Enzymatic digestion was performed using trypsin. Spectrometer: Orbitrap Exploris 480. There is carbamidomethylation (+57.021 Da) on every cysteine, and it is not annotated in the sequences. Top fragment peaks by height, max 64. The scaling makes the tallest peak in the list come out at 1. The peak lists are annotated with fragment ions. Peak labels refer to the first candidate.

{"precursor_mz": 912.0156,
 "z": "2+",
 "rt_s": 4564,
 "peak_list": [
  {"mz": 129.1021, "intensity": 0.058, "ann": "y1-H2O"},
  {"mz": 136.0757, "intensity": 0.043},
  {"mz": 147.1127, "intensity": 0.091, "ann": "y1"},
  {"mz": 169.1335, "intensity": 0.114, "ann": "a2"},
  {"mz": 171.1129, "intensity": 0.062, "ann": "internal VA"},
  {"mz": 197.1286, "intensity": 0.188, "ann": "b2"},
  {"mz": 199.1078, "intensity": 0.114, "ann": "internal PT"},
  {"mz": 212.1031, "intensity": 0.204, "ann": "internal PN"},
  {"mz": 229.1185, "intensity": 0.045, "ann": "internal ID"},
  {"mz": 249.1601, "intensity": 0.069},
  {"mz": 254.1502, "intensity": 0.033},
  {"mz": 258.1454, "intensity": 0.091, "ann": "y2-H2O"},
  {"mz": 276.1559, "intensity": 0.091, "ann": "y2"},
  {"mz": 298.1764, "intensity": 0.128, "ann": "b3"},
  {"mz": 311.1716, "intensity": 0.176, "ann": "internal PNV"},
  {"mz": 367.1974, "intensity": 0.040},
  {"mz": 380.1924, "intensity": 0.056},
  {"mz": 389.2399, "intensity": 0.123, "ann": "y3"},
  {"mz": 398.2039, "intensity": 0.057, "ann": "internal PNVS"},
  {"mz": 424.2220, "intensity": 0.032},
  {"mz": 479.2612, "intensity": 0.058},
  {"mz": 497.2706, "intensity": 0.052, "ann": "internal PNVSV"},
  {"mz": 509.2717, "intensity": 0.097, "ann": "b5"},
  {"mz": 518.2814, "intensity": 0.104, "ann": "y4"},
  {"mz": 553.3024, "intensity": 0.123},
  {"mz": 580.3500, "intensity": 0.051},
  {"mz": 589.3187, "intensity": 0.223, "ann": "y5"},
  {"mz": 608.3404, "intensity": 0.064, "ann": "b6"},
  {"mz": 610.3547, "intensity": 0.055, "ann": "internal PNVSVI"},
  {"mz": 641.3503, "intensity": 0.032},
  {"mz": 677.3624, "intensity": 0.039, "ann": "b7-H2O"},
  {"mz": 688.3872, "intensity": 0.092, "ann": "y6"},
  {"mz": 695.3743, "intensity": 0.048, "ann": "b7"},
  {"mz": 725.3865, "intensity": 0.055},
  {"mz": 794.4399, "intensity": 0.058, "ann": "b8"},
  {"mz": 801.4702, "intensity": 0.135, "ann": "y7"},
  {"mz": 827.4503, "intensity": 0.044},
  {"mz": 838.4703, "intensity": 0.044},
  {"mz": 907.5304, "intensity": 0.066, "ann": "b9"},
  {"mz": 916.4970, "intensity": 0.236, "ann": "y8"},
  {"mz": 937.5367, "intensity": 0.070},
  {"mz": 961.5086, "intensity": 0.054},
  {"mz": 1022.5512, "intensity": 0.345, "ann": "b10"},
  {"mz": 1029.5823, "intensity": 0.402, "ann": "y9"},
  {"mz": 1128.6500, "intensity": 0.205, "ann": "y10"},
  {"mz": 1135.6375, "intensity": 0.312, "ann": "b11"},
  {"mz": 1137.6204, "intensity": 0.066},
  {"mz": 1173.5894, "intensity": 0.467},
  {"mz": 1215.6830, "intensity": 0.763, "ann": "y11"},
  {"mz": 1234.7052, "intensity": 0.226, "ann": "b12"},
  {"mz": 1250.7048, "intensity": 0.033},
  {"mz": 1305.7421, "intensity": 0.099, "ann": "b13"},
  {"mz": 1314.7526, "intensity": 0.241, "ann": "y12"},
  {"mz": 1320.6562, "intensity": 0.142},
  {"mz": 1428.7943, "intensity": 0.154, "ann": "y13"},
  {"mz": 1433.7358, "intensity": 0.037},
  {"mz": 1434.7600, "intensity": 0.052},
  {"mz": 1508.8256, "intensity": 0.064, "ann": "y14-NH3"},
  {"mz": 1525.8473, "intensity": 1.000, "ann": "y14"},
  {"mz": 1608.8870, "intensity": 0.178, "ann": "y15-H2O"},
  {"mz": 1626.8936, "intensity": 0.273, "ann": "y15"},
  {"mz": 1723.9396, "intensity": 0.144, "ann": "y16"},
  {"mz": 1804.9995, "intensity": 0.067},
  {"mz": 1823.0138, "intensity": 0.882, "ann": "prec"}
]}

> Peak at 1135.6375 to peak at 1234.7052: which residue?
The separation is 99.0677, consistent with valine (V) at residue mass 99.0684.

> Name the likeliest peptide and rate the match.
* VPTPNVSVIDLVAEIEK (very strong)